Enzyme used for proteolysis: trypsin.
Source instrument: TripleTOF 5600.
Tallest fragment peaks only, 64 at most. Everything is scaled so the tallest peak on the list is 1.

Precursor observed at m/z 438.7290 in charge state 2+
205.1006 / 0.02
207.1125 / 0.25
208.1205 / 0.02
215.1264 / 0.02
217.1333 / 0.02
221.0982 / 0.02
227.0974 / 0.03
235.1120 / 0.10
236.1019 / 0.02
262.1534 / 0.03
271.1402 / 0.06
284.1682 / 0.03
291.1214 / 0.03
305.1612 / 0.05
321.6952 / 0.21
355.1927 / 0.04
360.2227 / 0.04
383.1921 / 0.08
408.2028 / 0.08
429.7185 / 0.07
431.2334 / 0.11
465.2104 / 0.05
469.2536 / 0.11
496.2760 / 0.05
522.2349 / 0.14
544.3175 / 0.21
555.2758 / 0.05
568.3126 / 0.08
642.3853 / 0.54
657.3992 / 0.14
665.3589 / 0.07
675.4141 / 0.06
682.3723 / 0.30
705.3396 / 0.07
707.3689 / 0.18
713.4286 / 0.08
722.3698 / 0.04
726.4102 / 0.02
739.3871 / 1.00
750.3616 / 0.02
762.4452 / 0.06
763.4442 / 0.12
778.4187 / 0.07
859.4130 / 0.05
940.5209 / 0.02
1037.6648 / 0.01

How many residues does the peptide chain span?
The peptide is 7 residues long.

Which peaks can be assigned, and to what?
271.14 → internal GNV
291.12 → b3-H2O
305.16 → y2-NH3
408.20 → b4
429.72 → prec-H2O^2
469.25 → y3
555.28 → b5
665.36 → y5-NH3
682.37 → y5
722.37 → y6-NH3
739.39 → y6

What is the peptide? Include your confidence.
1. HGNVFFR	95%

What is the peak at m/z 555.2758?
That peak, m/z 555.2758, is b5: the first 5 residues (HGNVF), charge 1+.

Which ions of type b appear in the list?
b4 and b5.

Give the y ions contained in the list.
y3, y5 and y6.